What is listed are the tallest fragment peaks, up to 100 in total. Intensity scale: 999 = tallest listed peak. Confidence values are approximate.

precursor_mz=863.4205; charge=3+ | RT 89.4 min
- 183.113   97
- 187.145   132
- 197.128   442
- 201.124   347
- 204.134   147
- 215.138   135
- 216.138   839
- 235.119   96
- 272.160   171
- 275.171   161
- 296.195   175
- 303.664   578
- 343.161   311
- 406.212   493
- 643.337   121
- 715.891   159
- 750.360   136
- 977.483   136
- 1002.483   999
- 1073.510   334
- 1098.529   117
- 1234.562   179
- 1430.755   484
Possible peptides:
1) GITVFPHVGGSTEEAELNC(cam)AIMAGK (90%)
Molecular formula: C111H178N30O37S2
Calculated mass: 2587.2411 Da
Error: -0.5 ppm
Explained intensity: 18%
Bonds covered: 6 of 24
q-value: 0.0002
Protein: D-3-phosphoglycerate dehydrogenase (IGS65_000500, A0AAX1K2S6)
Residues: 265-289
Protein's organism: Streptococcus mutans
Neutral mass: 2587.240 Da
Fragment matches:
ion	m/z
y2	204.134
y3	275.171
y4	406.212
y7	750.360
y9	977.483
b3	272.160

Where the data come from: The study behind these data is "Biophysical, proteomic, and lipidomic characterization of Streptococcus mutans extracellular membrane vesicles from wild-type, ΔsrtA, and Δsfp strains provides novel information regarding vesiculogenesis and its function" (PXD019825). The sample analysed here came from Streptococcus mutans serotype C. The sample: material: cytoplasmic membrane; medium: Terleckyj defined medium; genotype: wild type. Cleaved with trypsin. The mass spectrometer was Q Exactive HF.